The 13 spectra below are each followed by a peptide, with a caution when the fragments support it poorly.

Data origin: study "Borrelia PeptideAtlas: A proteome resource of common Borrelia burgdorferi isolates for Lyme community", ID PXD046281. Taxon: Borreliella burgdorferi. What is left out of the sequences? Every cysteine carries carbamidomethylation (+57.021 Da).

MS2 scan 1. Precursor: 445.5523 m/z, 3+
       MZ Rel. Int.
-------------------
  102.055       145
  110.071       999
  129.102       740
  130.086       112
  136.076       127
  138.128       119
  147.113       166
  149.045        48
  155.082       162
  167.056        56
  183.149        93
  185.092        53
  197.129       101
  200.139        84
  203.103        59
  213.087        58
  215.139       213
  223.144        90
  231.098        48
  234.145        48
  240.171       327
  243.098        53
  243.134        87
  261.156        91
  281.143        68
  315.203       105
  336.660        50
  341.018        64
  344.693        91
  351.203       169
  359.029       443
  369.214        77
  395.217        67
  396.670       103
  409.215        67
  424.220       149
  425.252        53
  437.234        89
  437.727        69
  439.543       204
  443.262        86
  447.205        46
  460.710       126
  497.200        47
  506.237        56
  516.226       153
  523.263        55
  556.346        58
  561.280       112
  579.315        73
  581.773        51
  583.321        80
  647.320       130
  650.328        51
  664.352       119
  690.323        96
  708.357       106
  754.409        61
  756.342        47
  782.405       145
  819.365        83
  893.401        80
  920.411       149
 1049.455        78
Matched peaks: no ion series assigned
Top candidate: not identified

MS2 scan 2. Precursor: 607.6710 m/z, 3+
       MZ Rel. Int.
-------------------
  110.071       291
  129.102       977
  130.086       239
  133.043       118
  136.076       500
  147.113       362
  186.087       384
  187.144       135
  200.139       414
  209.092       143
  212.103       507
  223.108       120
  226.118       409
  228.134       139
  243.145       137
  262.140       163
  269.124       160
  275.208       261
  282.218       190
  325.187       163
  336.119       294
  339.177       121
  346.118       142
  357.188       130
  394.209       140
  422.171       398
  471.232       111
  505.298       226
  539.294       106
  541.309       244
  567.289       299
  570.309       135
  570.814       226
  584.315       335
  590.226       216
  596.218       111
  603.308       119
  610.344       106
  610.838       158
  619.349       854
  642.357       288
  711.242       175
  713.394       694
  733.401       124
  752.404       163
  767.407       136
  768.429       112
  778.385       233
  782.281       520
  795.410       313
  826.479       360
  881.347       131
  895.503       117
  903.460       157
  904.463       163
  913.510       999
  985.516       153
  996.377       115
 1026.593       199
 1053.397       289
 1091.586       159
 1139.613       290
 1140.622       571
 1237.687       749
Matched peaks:
147.113 y1 +K
275.208 y2 +K
505.298 y4 +TE
642.357 y5 +H
713.394 y6 +A
826.479 y7 +I
913.510 y8 +S
1026.593 y9 +I
1237.687 y11 +PN
619.349 y11 2+
768.429 y14 2+ +ANI
129.102 y1-H2O
130.086 y1-NH3
895.503 y8-H2O
610.344 y11-H2O 2+
610.838 y11-NH3 2+
186.087 int(AN)
200.139 int(KA)
212.103 int(PN)
228.134 int(NI)
325.187 int(NIP)
110.071 imm(H)
Top candidate: (+42.01)-N(+0.98)KANIPNISIAHTEKK - low; else (+42.01)-NKAN(+0.98)IPNISIAHTEKK - low

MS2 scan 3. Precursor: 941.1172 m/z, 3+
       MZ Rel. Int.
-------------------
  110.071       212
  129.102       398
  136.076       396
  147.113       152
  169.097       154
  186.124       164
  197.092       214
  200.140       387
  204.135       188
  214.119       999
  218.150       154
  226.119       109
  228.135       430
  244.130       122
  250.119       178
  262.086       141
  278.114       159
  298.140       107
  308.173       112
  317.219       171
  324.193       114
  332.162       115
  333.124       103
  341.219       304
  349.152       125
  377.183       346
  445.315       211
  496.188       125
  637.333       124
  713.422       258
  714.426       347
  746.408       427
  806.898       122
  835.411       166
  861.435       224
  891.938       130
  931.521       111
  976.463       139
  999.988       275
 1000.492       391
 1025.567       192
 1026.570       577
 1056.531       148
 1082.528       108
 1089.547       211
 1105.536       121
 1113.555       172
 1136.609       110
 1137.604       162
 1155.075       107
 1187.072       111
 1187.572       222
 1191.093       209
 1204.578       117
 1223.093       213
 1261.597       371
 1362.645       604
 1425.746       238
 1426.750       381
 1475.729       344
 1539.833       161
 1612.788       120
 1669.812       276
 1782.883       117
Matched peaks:
147.113 y1 +K
218.150 y2 +A
317.219 y3 +V
445.315 y4 +K
746.408 y7 +GED
861.435 y8 +D
976.463 y9 +D
1089.547 y10 +L
1204.578 y11 +D
1261.597 y12 +G
1362.645 y13 +T
1475.729 y14 +L
1612.788 y15 +H
806.898 y15 2+
1669.812 y16 +G
835.411 y16 2+
1782.883 y17 +I
999.988 y19 2+ +TD
1056.531 y20 2+ +I
1113.555 y21 2+ +N
1187.072 y22 2+ +M(+15.99)
214.119 b2 +VN
377.183 b3 +Y
129.102 y1-H2O
200.140 y2-H2O
1155.075 y22-CH4SO 2+
197.092 b2-NH3
186.124 a2
228.135 int(NI)
244.130 int(DK)
250.119 int(NY-CO)
262.086 int(M(+15.99)N)
278.114 int(NY)
308.173 int(IGH)
333.124 int(AM(+15.99)N)
349.152 int(NYA)
496.188 int(NYAM(+15.99))
110.071 imm(H)
136.076 imm(Y)
1000.492 y19 2+ iso1
1187.572 y22 2+ iso1
Top candidate: VNYAM(+15.99)NITDIGHLTGDLDDGEDKVAK at M+1 - high; else VNYAM(+15.99)N(+0.98)ITDIGHLTGDLDDGEDKVAK - very low

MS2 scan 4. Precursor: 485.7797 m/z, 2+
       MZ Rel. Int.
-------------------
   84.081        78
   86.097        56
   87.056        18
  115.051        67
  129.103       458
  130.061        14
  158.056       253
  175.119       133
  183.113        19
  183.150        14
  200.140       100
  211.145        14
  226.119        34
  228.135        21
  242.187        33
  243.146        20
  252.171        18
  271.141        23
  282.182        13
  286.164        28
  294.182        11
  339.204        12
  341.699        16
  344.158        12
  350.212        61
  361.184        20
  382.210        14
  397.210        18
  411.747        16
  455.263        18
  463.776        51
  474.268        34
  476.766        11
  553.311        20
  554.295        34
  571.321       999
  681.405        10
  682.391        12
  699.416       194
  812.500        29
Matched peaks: no ion series assigned
Top candidate: unidentified

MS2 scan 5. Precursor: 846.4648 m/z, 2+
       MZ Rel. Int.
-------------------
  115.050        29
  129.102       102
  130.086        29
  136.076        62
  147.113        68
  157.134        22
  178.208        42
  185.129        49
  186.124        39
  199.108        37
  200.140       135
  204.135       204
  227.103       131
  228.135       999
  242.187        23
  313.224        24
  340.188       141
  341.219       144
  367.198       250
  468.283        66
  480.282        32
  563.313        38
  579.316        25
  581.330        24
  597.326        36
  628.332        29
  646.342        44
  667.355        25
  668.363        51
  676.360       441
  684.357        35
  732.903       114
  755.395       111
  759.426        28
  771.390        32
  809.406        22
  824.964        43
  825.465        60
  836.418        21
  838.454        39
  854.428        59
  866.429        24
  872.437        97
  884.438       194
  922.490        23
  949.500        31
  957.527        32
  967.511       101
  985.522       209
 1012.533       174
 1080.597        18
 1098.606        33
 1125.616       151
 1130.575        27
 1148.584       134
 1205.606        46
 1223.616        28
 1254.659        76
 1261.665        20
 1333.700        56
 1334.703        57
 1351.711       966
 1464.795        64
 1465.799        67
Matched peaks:
147.113 y1 +K
204.135 y2 +G
367.198 y3 +Y
480.282 y4 +I
581.330 y5 +T
668.363 y6 +S
755.395 y7 +S
884.438 y8 +E
1012.533 y9 +K
1125.616 y10 +L
563.313 y10 2+
1254.659 y11 +E
1351.711 y12 +P
676.360 y12 2+
1464.795 y13 +L
732.903 y13 2+
129.102 y1-H2O
130.086 y1-NH3
186.124 y2-H2O
866.429 y8-H2O
1333.700 y12-H2O
667.355 y12-H2O 2+
597.326 b11-H2O 2+
199.108 int(PE-CO)
227.103 int(PE)
242.187 int(LK)
340.188 int(LPE)
468.283 int(PELK)
684.357 int(PELKES)
136.076 imm(Y)
1334.703 y12-H2O iso1
1465.799 y13 iso1
Top candidate: (+42.01)-AILPELKESSTIYGK at M+1 - very high

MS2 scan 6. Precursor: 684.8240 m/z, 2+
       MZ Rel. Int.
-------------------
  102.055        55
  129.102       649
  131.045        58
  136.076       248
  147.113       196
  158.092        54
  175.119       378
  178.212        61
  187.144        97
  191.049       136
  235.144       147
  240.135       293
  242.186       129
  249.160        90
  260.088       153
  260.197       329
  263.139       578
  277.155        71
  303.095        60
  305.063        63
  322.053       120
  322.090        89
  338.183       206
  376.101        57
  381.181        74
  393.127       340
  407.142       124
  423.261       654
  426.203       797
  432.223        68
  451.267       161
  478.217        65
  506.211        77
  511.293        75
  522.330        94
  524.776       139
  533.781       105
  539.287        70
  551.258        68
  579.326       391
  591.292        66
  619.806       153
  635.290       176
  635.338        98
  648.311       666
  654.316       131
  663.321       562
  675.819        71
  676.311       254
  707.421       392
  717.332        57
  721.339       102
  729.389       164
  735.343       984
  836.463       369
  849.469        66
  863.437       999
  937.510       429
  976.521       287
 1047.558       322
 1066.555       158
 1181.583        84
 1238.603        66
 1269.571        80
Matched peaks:
175.119 y1 +R
338.183 y2 +Y
451.267 y3 +I
579.326 y4 +Q
707.421 y5 +K
836.463 y6 +E
937.510 y7 +T
1066.555 y8 +E
533.781 y8 2+
1181.583 y9 +D
591.292 y9 2+
1238.603 y10 +G
619.806 y10 2+
158.092 y1-NH3
524.776 y8-H2O 2+
102.055 a1
675.819 precursor-NH3 2+
136.076 imm(Y)
676.311 precursor-NH3 2+ iso1
Top candidate: (+42.01)-SGDETEKQIYR at M+1 - very high

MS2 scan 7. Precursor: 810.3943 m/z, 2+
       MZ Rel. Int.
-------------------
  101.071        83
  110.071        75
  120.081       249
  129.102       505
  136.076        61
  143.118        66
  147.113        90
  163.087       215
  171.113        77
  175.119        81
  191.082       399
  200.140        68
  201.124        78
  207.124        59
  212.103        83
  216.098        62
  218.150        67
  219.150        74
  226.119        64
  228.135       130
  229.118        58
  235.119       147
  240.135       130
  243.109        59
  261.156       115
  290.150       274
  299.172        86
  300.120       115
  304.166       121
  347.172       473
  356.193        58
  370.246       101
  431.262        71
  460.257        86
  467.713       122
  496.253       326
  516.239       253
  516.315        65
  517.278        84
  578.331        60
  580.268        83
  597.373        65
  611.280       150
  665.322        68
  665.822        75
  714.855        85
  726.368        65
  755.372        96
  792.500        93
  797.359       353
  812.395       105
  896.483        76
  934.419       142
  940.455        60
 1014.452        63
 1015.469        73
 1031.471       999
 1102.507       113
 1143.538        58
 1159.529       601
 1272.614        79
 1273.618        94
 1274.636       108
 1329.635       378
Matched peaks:
175.119 y1 +R
496.253 y4 +SYA
611.280 y5 +D
797.359 y6 +W
934.419 y7 +H
467.713 y7 2+
1031.471 y8 +P
516.239 y8 2+
1102.507 y9 +A
1159.529 y10 +G
580.268 y10 2+
1272.614 y11 +L
1329.635 y12 +G
665.322 y12 2+
714.855 y13 2+ +V
1014.452 y8-NH3
143.118 int(GL-CO)
171.113 int(GL)
207.124 int(PH-CO)
226.119 int(GAP)
228.135 int(GLG)
235.119 int(PH)
299.172 int(GLGA)
110.071 imm(H)
120.081 imm(F)
136.076 imm(Y)
665.822 y12 2+ iso1
1015.469 y8-NH3 iso1
1273.618 y11 iso1
1274.636 y11 iso2
Top candidate: (+42.01)-FVGLGAPHWDSYAR at M+2 - very high

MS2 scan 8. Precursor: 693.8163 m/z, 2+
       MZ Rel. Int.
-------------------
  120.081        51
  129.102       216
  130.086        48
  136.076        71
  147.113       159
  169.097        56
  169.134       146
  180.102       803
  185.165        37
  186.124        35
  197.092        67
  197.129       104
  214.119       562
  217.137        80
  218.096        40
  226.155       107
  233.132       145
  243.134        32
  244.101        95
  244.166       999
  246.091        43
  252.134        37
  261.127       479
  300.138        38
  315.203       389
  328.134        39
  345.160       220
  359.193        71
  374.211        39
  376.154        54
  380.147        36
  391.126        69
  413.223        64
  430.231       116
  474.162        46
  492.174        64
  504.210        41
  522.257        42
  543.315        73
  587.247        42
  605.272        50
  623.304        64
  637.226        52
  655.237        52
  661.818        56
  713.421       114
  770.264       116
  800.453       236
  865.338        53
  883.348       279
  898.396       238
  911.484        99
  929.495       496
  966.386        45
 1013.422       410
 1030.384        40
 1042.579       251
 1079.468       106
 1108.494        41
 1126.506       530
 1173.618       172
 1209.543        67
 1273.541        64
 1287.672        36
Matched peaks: no ion series assigned
Top candidate: unidentified

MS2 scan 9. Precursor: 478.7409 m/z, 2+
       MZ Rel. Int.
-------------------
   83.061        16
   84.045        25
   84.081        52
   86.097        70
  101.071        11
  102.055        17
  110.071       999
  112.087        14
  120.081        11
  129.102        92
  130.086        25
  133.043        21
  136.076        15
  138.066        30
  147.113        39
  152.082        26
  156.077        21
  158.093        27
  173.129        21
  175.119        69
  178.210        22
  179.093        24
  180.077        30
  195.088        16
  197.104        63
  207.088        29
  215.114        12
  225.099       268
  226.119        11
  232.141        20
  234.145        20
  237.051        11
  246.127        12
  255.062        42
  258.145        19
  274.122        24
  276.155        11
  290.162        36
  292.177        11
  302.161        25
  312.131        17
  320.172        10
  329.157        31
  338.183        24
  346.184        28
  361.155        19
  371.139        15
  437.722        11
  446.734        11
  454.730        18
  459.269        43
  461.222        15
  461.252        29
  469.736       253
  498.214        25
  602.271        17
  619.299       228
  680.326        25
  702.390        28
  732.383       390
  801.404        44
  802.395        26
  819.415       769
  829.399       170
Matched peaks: no ion series assigned
Top candidate: not identified

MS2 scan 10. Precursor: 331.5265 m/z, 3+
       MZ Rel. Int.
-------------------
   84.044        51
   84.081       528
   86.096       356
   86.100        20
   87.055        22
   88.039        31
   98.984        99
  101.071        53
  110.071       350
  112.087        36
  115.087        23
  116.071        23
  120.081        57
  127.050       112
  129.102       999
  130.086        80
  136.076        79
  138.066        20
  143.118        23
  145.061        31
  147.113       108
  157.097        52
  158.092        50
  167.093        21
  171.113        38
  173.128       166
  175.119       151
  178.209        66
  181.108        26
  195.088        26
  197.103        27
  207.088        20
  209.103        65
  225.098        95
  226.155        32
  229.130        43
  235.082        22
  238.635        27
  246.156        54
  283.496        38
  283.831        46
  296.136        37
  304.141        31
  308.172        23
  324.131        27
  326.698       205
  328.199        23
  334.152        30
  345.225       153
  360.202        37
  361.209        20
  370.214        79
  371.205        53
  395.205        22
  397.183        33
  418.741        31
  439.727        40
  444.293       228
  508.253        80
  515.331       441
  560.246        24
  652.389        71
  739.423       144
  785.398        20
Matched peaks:
175.119 y1 +R
345.225 y3 +GI
515.331 y5 +IG
652.389 y6 +H
326.698 y6 2+
158.092 y1-NH3
328.199 y3-NH3
308.172 int(HIG)
84.044 imm(Q-NH3)
86.096 imm(L/I)
101.071 imm(Q)
110.071 imm(H)
112.087 imm(R-NH3)
Top candidate: (+42.01)-GLQHIGGIR - very high

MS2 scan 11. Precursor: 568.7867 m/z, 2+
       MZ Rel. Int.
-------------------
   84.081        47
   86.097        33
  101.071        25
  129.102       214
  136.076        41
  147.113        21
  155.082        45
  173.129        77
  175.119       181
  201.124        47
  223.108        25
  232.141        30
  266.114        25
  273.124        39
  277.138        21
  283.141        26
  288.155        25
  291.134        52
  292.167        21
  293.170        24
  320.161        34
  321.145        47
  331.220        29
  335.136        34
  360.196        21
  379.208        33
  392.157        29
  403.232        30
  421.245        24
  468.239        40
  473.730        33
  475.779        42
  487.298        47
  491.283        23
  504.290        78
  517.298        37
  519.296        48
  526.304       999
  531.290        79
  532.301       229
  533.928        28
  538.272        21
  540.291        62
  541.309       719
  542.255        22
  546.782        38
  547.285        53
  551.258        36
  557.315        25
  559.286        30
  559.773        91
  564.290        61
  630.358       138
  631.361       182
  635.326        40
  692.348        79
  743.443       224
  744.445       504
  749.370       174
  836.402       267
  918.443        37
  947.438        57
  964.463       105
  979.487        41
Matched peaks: no ion series assigned
Top candidate: not identified

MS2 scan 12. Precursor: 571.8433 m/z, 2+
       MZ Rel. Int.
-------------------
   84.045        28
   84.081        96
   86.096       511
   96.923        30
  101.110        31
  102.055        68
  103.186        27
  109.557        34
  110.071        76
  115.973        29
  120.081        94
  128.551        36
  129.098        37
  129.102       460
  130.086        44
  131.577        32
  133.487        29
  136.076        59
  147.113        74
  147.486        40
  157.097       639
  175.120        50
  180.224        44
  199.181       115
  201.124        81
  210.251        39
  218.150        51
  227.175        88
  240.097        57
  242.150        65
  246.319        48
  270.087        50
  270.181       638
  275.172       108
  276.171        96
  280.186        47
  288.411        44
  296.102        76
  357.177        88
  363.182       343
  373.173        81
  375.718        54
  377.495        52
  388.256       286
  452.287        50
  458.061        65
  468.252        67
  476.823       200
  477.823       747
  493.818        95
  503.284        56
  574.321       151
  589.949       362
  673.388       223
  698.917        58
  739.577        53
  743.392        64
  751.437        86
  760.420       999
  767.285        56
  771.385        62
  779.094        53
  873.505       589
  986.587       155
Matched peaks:
147.113 y1 +K
218.150 y2 +A
275.172 y3 +G
388.256 y4 +L
503.284 y5 +D
574.321 y6 +A
673.388 y7 +V
760.420 y8 +S
873.505 y9 +I
986.587 y10 +L
129.102 y1-H2O
130.086 y1-NH3
201.124 y2-NH3
743.392 y8-NH3
242.150 int(LGA)
357.177 int(ADLG)
373.173 int(SVAD)
84.081 imm(K-NH3)
86.096 imm(L/I)
101.110 imm(K)
Top candidate: (+42.01)-LLISVADLGAK at M+1 - high

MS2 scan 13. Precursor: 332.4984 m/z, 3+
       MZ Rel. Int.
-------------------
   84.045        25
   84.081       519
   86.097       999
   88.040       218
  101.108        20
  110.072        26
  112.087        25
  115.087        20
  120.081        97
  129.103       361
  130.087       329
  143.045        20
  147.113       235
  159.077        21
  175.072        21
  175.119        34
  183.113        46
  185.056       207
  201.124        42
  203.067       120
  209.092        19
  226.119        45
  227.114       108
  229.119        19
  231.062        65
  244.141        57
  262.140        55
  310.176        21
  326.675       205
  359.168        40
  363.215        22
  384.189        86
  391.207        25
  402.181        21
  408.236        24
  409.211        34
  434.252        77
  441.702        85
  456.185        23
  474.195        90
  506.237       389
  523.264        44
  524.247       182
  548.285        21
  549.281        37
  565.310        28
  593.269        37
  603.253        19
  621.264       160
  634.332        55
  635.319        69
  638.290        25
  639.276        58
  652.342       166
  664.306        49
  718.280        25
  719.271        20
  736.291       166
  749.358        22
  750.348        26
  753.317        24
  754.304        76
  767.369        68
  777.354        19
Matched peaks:
175.119 y1 +R
524.247 y4 +N(+0.98)SF
652.342 y5 +K
326.675 y5 2+
767.369 y6 +N(+0.98)
384.189 y6 2+
441.702 y7 2+ +N(+0.98)
229.119 b2 +IN(+0.98)
391.207 y3-H2O
506.237 y4-H2O
634.332 y5-H2O
635.319 y5-NH3
749.358 y6-H2O
750.348 y6-NH3
402.181 b7-H2O 2+
201.124 a2
175.072 int(N(+0.98)S-CO)
185.056 int(N(+0.98)S-H2O)
203.067 int(N(+0.98)S)
231.062 int(N(+0.98)N(+0.98))
84.081 imm(K-NH3)
86.097 imm(L/I)
101.108 imm(K)
112.087 imm(R-NH3)
120.081 imm(F)
Top candidate: IN(+0.98)N(+0.98)KN(+0.98)SFR - very high